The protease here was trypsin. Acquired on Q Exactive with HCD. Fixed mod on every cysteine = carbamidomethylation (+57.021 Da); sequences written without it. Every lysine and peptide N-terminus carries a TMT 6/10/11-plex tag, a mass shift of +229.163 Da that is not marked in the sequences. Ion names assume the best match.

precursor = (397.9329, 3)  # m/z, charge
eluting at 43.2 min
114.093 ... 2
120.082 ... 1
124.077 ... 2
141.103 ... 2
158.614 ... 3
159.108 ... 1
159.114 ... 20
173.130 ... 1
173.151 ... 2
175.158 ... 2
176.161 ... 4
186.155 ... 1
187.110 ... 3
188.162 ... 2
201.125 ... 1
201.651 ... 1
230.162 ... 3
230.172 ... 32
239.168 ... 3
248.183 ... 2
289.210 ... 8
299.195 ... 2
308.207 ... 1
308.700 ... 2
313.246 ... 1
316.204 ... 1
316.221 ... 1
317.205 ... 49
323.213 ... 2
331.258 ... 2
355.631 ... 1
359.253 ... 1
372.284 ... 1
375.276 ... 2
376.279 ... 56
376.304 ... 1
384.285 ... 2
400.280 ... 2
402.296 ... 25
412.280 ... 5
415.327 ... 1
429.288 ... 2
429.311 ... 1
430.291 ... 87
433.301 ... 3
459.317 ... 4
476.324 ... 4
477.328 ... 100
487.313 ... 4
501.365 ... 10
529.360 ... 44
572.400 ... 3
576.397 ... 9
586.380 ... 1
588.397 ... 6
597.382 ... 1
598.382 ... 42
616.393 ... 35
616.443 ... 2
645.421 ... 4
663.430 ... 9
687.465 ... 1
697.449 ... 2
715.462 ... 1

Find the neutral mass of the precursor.
Evaluating 3 × (m/z − 1.00728) gives 1190.777 Da.

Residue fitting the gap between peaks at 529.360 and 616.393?
Peak-to-peak difference 87.033; matches serine (S), residue mass 87.032.

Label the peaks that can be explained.
376.279 is y1 | 477.328 is y2 | 239.168 is y2(2+) | 576.397 is y3 | 663.430 is y4 | 317.205 is b1 | 430.291 is b2 | 529.360 is b3 | 616.393 is b4 | 715.462 is b5 | 359.253 is y1-17 | 459.317 is y2-18 | 230.162 is y2-18(2+) | 645.421 is y4-18 | 323.213 is y4-18(2+) | 429.288 is y6-18(2+) | 412.280 is b2-18 | 598.382 is b4-18 | 697.449 is b5-18 | 289.210 is a1 | 402.296 is a2 | 501.365 is a3 | 588.397 is a4 | 687.465 is a5 | 159.114 is int VS-28 | 173.130 is int VT-28 | 187.110 is int VS | 201.125 is int VT | 230.172 is intact tag

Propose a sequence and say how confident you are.
* SLVSVTK (confidence 0.99)

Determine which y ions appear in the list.
y1, y2, y3 and y4.

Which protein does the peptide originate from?
Heat shock protein HSP 90-beta (Hsp90ab1, P11499, Mus musculus), residues 532 to 538.